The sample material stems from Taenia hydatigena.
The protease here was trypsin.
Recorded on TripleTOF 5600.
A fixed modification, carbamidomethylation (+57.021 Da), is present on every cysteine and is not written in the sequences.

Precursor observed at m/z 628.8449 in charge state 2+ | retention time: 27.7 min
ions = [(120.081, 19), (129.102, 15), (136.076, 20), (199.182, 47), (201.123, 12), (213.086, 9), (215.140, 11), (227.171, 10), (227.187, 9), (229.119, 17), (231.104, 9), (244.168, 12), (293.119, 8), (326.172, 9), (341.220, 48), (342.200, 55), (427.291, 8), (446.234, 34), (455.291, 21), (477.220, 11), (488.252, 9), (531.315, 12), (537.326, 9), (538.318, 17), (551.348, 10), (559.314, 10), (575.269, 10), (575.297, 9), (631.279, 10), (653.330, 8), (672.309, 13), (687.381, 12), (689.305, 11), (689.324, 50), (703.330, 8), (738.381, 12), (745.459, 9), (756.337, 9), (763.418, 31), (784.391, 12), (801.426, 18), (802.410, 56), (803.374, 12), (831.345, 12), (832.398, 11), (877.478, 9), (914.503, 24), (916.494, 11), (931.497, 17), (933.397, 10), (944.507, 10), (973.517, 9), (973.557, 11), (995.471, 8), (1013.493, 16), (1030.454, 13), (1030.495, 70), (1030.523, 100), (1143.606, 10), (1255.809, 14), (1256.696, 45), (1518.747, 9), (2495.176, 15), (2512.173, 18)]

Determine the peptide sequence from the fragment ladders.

For precursor m/z 628.8449 and charge 2+: neutral mass 1255.675 Da.

y ions, from the C-terminus, starting at water plus a proton (19.018):
y(n) 446.234: +427.216 = residues left unassigned
y(n) 575.269: +129.035 = E
y(n) 689.324: +114.055 = N
y(n) 802.410: +113.086 = L/I
y(n) 1030.523: +228.113 = a mass that would fit D + L/I, or E + V, or M + P
y(n) 1143.606: +113.083 = L/I
MH+ - last y ion: 113.08 = L/I

Reading the b ions from the N-terminus, with a proton (1.007) as the start:
b2 227.171: +226.164 = a gap consistent with L/I + L/I
b3 342.200: +115.029 = D
b4 455.291: +113.091 = L/I

Reading, N- to C-terminus: LLDLLNE{427.216} (unresolved stretches are given as masses). Each L may be isoleucine.

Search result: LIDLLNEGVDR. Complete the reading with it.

The gap of 427.216 is GVDR, calculated 427.218.
Total: 1255.677 Da calculated, 1255.675 Da from the precursor.

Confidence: 99%
Fragment assignments:
a2 199.182
b2 227.171
int(LLN) 341.220
b3 342.200
a4 427.291
y4 446.234
b4 455.291
y5 575.269
y6 689.324
y7-H2O 784.391
y7 802.410
y9-NH3 1013.493
y9 1030.523
y10 1143.606
precursor 1256.696